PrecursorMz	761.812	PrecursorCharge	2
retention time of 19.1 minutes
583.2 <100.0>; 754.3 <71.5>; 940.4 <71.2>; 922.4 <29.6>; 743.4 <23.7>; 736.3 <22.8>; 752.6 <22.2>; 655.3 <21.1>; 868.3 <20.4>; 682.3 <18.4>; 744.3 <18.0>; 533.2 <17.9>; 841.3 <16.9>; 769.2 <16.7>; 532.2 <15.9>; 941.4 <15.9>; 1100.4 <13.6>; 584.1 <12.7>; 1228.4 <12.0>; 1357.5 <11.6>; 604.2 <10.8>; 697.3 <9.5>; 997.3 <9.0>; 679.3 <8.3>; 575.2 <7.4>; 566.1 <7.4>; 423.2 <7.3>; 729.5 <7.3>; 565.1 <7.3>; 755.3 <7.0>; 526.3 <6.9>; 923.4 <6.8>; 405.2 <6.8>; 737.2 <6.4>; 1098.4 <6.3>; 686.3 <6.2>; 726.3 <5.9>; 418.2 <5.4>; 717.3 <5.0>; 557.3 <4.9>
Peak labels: y3-H2O at 405.2 | y3 at 423.2 | b5 at 526.3 | y4-H2O at 565.1 | y4-NH3 at 566.1 | y4 at 583.2 | y4 13C at 584.1 | b6 at 655.3 | b12(2+) at 679.3 | y5 at 682.3 | a7 at 726.3 | b7-H2O at 736.3 | b7-H2O 13C at 737.2 | precursor-H2O(2+) at 752.6 | b7 at 754.3 | b7 13C at 755.3 | y6 at 769.2 | b8 at 841.3 | y7 at 868.3 | b9-H2O at 922.4 | b9-H2O 13C at 923.4 | b9 at 940.4 | b9 13C at 941.4 | y8 at 997.3 | y9 at 1098.4 | b10 at 1100.4 | b11 at 1228.4 | b12 at 1357.5
Candidate peptides:
  HSEATEVSVC[+57.0215]QEM[+15.9949]: 99%
Mods: carbamidomethylation on C10 and oxidation on M13; Matched intensity: 81%; Cleavages seen: 9 of 12; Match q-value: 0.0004; Measured neutral mass: 1521.609 Da; Cleavage: one end was not made by the enzyme; Order taken from the database: H1-A4

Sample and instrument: Instrument and fragmentation method: Orbitrap Fusion ETD, CID. Fragment tolerance: 0.5 m/z. The sample consists of synthetic peptides.